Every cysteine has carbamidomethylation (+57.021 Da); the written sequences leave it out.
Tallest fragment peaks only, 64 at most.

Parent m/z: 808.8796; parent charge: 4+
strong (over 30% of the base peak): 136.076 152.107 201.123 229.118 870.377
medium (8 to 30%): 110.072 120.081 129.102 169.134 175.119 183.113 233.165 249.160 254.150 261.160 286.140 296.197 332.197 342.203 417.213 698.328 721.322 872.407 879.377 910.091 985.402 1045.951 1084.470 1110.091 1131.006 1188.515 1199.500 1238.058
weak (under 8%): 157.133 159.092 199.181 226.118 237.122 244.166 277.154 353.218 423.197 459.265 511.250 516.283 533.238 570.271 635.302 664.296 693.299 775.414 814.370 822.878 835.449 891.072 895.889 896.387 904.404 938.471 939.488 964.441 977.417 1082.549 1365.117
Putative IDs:
  LDLYGK(cr)VDGLHYFSDNKDVDGDQTYMR (secure)
Modified residues: crotonylation on K6; Error: +2.3 ppm; Explained intensity: 62%; Backbone bonds with an ion: 19 of 26; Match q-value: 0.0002
Peak annotations: {"b2": 229.118, "imm. Y": 136.076, "y7": 870.377, "a2": 201.123, "internal GK(cr)": 254.150, "y8": 985.402, "internal YGK(cr)": 417.213, "y10": 1199.500, "b3": 342.203, "y5": 698.328, "internal LY-28": 249.160, "y9": 1084.470, "imm. H": 110.072, "imm. F": 120.081, "y1": 175.119, "y20(2+)": 1188.515, "y21(2+)": 1238.058, "internal DGL": 286.140, "y23(3+)": 910.091, "y19(2+)": 1131.006, "y17(2+)": 1045.951, "internal K(cr)V": 296.197, "y12(2+)": 721.322, "y16(2+)": 977.417, "y15(2+)+i": 896.387, "y4": 570.271, "internal GK(cr)V": 353.218, "y15(2+)": 895.889, "y11(2+)": 664.296, "y24(3+)": 964.441, "internal LY": 277.154, "internal DGLH": 423.197, "y22(3+)": 891.072, "internal YGK(cr)V": 516.283}

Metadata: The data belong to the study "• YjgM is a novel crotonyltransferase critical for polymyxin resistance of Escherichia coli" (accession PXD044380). The sample is from Escherichia coli. Sample details: material: whole-cell protein; genotype: wild type; extract: crotonyl-lysine peptide enrichment. The proteins underwent trypsin digestion. The spectra come from Q Exactive, and fragmentation was by HCD.